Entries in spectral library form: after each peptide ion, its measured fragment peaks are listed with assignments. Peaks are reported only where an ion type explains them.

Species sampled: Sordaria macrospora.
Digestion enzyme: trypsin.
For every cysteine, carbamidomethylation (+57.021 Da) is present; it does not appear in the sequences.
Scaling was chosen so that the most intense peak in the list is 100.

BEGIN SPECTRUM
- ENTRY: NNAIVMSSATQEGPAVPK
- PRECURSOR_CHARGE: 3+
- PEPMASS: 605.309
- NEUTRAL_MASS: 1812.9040
# Mass,Relative intensity,ion
129.10,10,y1-H2O
130.09,2,y1-NH3
147.11,10,y1
155.08,3,internal-GP
169.10,4,internal-PA
185.13,3,internal-AI
212.07,13,b2-NH3
213.16,3,internal-IV
226.12,6,internal-GPA
226.15,15,y2-H2O
229.09,39,b2
230.11,8,internal-TQ
244.17,100,y2
258.11,3,internal-QE
272.13,2,a3
283.10,9,b3-NH3
284.20,3,internal-AIV
299.17,3,internal-NAI
300.13,63,b3
325.19,4,internal-GPAV
343.23,7,y3
355.16,4,internal-EGPA
385.22,3,a4
396.19,6,b4-NH3
413.21,24,b4
495.26,7,b5-NH3
511.33,9,y5
512.28,15,b5
568.34,33,y6
626.30,3,b6-NH3
643.33,7,b6
697.39,27,y7
808.42,8,y8-NH3
825.44,9,y8
926.50,14,y9
997.52,3,y10
1153.58,8,y12-H2O
1171.59,8,y12
END SPECTRUM
Estimated confidence: high

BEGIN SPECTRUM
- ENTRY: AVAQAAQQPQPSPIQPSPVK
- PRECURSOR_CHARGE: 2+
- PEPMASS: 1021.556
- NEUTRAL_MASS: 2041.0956
# Mass,Relative intensity,ion
143.12,2,a2
171.11,3,b2
200.10,4,internal-AQ
226.12,2,internal-QP
242.15,3,b3
257.13,2,internal-QQ
271.14,5,internal-AQA
299.17,2,internal-VAQ
328.16,2,internal-AQQ
342.18,4,internal-AQAA
343.23,4,y3
353.18,3,b4-NH3
370.21,4,b4
399.20,3,internal-QAAQ
424.22,5,b5-NH3
441.25,9,b5
495.26,2,b6-NH3
509.31,2,y5-H2O
512.28,7,b6
523.29,3,internal-PSPIQ
527.32,12,y5
623.32,2,b7-NH3
638.35,4,y6-NH3
640.34,8,b7
655.38,2,y6
751.37,3,b8-NH3
768.40,10,b8
865.52,13,y8
1049.60,27,y10
1160.63,3,y11-NH3
1256.69,2,y12-H2O
1257.68,2,y12-NH3
1274.71,100,y12
1384.76,3,y13-H2O
1385.74,15,y13-NH3
1402.76,4,y13
1513.79,6,y14-NH3
1530.83,5,y14
1601.87,7,y15
1672.90,4,y16
END SPECTRUM
Estimated confidence: high

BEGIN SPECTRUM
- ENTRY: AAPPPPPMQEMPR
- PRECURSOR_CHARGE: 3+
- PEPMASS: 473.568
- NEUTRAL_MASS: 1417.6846
# Mass,Relative intensity,ion
101.07,22,immonium Q
102.06,7,immonium E
104.05,11,immonium M
115.09,27,a2
143.08,14,b2
167.12,6,internal-PP-CO
175.12,20,y1
195.11,25,internal-PP
255.15,17,y2-NH3
266.15,9,internal-APP
272.17,25,y2
292.17,12,internal-PPP
321.66,11,y5-H2O++
337.19,12,b4
389.22,100,internal-PPPP
403.21,34,y3
423.21,10,internal-PPPM
434.24,23,b5
486.27,39,internal-PPPPP
493.23,28,y8++
532.25,68,y4
541.76,15,y9++
590.29,11,y10++
617.31,36,internal-PPPPPM
643.28,37,y5-NH3
660.31,83,y5
791.35,22,y6
888.41,39,y7
985.45,24,y8
END SPECTRUM
Estimated confidence: high

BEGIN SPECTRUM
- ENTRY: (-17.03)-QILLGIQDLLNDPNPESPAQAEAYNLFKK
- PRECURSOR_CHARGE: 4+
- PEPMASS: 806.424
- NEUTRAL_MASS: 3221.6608
# Mass,Relative intensity,ion
227.17,4,internal-IL
228.13,6,internal-LN
244.09,29,internal-QD
284.20,7,internal-LLG
296.12,5,internal-PES-H2O
297.16,6,internal-PAQ
310.21,5,a3
314.13,30,internal-PES
338.21,66,b3
343.16,5,internal-LND
357.18,36,internal-IQD
414.20,18,internal-GIQD
422.27,9,y3
423.29,26,a4
451.29,45,b4
480.32,6,a5
497.23,5,internal-PAQAE
508.31,100,b5
593.40,6,a6
610.28,6,internal-PESPAQ
621.39,23,b6
690.37,14,y12++
733.88,7,y13++
812.46,11,y6
846.93,48,y15++
864.48,7,b8
883.50,19,y7
943.97,7,y17-NH3++
1012.53,41,y8
1083.59,34,y9
1211.63,7,y10
1379.73,43,y12
1466.75,24,y13
1692.84,13,y15
END SPECTRUM
Estimated confidence: high